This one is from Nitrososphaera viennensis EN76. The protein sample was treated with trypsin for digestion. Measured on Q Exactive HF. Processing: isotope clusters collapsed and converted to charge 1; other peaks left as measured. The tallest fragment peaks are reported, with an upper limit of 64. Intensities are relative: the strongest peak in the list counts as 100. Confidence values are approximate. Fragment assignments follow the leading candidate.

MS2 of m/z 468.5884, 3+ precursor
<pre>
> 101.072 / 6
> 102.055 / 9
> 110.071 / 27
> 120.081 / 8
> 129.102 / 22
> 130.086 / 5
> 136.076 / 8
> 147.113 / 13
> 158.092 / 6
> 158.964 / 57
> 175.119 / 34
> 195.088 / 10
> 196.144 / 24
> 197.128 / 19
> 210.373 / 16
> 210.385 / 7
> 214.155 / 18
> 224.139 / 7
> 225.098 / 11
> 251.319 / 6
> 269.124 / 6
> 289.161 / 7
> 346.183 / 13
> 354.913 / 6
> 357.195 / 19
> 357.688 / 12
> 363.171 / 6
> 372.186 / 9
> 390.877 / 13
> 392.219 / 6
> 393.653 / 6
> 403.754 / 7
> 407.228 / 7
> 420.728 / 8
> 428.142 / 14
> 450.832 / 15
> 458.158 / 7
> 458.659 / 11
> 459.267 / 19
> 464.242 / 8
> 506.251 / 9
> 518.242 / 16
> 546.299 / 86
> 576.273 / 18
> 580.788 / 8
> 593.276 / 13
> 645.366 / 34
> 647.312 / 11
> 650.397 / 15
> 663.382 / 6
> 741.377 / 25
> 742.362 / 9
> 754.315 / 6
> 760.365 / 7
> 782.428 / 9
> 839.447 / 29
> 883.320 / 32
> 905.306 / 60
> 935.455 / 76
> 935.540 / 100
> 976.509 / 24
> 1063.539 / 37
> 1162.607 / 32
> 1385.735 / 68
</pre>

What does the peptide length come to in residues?
13 amino acid residues.

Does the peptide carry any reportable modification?
No, none to report.

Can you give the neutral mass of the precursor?
Applying (m/z − 1.00728) × 3 yields 1402.743 Da.

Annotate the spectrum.
175.12,y1 +R
289.16,y2 +N
346.18,y3 +G
459.27,y4 +I
546.30,y5 +S
645.37,y6 +V
782.43,y7 +H
839.45,y8 +G
976.51,y9 +H
1063.54,y10 +S
1162.61,y11 +V
158.09,y1-NH3
224.14,b2-H2O
741.38,b7-H2O
742.36,b7-NH3
420.73,b8-H2O^2
464.24,b9-H2O^2
101.07,a1
214.16,a2
372.19,internal SIGN
110.07,H immonium

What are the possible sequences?
QIVSHGHVSIGNR, 0.99